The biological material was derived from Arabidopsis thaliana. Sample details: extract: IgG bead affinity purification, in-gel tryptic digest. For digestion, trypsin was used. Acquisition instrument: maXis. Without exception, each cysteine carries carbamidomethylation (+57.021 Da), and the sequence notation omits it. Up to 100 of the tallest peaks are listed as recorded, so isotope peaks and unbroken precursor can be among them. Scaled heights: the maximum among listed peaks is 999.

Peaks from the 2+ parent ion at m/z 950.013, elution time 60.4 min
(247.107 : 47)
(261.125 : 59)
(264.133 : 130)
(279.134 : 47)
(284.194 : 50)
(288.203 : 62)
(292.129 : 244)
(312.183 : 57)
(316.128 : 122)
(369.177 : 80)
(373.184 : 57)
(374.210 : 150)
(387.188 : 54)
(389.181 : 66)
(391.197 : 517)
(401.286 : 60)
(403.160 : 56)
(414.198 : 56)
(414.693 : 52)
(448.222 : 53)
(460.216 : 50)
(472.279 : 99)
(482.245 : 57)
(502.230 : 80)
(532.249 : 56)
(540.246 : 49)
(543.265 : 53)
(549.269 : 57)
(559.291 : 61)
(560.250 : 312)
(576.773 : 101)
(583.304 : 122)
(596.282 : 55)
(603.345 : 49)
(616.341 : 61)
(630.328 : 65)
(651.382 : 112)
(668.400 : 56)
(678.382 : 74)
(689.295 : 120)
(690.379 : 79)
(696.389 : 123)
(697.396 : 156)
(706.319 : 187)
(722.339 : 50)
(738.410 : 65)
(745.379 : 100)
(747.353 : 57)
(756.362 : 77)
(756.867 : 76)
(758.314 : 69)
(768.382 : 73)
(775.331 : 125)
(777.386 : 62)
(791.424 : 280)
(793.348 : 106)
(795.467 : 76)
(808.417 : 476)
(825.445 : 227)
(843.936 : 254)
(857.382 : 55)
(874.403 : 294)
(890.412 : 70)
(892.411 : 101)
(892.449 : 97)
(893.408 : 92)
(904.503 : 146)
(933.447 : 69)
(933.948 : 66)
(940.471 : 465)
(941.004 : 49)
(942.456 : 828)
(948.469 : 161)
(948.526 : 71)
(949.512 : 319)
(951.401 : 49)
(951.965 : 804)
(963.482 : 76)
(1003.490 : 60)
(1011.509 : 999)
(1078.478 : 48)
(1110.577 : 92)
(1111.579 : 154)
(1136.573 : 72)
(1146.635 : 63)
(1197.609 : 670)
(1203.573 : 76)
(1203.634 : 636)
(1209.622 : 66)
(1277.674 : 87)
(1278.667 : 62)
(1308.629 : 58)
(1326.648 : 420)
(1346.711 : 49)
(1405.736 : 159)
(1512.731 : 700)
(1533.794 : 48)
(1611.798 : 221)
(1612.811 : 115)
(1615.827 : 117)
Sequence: IVAPDSLPTLFEGSPSIR, high
PTMs: none
Molecular formula: C86H139N21O27
Calculated mass: 1898.0149 Da
Matched intensity: 17%
Precursor neutral mass: 1898.011 Da
Peptide ends: one end was not made by the enzyme
Order not shown by the fragments: I1-V2, P4-S6, P8-L10, G13-S14, P15-S16, I17-R18
Identified fragments: [(288.203, "y(2)"), (472.279, "y(4)"), (616.341, "y(6)"), (745.379, "y(7)"), (892.449, "y(8)"), (1203.634, "y(11)"), (1615.827, "y(15)"), (808.417, "y(15)++"), (843.936, "y(16)++"), (284.194, "b(3)"), (583.304, "b(6)"), (696.389, "b(7)"), (1611.798, "b(16)"), (678.382, "b(7)-H2O"), (941.004, "precursor-H2O++"), (1612.811, "b(16) isotope")]